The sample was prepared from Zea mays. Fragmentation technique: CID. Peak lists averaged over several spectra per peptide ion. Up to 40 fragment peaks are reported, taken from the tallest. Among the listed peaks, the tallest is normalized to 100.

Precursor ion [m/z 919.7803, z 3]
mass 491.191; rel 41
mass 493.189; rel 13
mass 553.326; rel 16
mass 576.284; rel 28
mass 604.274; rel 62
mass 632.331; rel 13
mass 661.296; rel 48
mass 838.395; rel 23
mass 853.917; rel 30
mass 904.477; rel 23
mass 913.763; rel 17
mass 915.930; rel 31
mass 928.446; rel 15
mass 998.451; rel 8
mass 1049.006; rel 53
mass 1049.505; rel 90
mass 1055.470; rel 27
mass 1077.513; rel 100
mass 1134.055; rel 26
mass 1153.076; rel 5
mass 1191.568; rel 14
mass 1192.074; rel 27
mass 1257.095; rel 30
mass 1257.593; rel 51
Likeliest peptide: MLMDLGPAVYQDDFEKPFLDVSAR
Assignment confidence: fairly high, 90%
Also possible: none in contention
Intensity explained: 82%
Cleavages seen: 7 of 23
Peak annotations: b4 491.191, a5 576.284, b5 604.274, b6 661.296, y22(3+) 838.395, y8 904.477, p-H2O(3+) 913.763, b9 928.446, y18(2+) 1049.006, y18(2+) isotope 1049.505, y19(2+) 1077.513, y20(2+) 1134.055, y21(2+) 1191.568, y21(2+) isotope 1192.074, y22(2+) 1257.095, y22(2+) isotope 1257.593